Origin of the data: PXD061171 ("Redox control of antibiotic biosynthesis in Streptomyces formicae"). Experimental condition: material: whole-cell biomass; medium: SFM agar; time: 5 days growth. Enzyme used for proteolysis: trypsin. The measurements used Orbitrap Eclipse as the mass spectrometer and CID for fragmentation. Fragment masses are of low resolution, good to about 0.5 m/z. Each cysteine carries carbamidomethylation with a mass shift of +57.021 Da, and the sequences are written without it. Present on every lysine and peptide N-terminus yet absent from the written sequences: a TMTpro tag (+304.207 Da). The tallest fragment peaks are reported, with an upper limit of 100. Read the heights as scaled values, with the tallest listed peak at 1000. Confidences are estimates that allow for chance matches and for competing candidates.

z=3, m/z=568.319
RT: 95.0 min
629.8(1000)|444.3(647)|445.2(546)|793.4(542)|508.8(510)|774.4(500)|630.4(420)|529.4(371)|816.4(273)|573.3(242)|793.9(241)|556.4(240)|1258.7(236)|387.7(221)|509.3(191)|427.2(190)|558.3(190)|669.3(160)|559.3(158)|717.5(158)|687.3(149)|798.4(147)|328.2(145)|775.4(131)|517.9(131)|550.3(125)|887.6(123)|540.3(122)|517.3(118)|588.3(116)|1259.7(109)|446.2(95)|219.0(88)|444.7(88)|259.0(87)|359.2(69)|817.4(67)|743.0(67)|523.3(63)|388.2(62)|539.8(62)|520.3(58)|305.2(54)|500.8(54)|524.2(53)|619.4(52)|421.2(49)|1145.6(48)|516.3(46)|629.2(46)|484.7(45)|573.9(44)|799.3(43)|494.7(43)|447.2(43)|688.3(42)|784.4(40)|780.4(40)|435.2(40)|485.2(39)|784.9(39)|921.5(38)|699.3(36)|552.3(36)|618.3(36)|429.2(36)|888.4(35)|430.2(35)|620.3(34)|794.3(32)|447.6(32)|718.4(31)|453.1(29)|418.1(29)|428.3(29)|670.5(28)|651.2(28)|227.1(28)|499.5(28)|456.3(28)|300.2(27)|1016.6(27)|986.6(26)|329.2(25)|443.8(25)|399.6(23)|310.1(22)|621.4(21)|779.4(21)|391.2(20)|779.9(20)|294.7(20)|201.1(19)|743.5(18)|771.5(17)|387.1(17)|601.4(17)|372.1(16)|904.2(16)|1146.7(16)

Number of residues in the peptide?
It has 13 residues.

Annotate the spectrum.
  219.0 y2+ +TV
  445.2 y4+ +PE
  558.3 y5+ +L
  687.3 y6+ +E
  816.4 y7+ +E
  986.6 y9+ +GL
  517.3 b2+ +LV
  588.3 b3+ +A
  717.5 b4+ +E
  774.4 b5+ +G
  387.7 b5++
  887.6 b6+ +L
  444.3 b6++
  1016.6 b7+ +E
  508.8 b7++
  1145.6 b8+ +E
  573.3 b8++
  1258.7 b9+ +L
  629.8 b9++
  743.0 b11++ +PE
  793.4 b12++ +T
  427.2 y4-H2O+
  540.3 y5-H2O+
  798.4 y7-H2O+
  669.3 y6-H2O+ or b10-H2O++
  428.3 y4-H2O+ 13C
  446.2 y4+ 13C
  688.3 y6+ 13C
  718.4 b4+ 13C
  775.4 b5+ 13C
  799.3 y7-H2O+ 13C
  817.4 y7+ 13C
  1146.7 b8+ 13C
  1259.7 b9+ 13C

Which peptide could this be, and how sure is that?
LVAEGLEELPETV
Estimated confidence: very high
Competing matches: none in contention

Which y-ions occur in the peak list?
y2, y4, y5, y6, y7 and y9.

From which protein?
Phosphocarrier protein HPr (J4032_09400, A0ABY3WJ58), residues 81 to 93 (shared; other genes: 1).

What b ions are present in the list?
b2, b3, b4, b5, b6, b7, b8, b9, b11 and b12.

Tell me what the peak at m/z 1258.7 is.
The signal at m/z 1258.7 corresponds to b9+, namely the first 9 residues (LVAEGLEEL), charge 1+.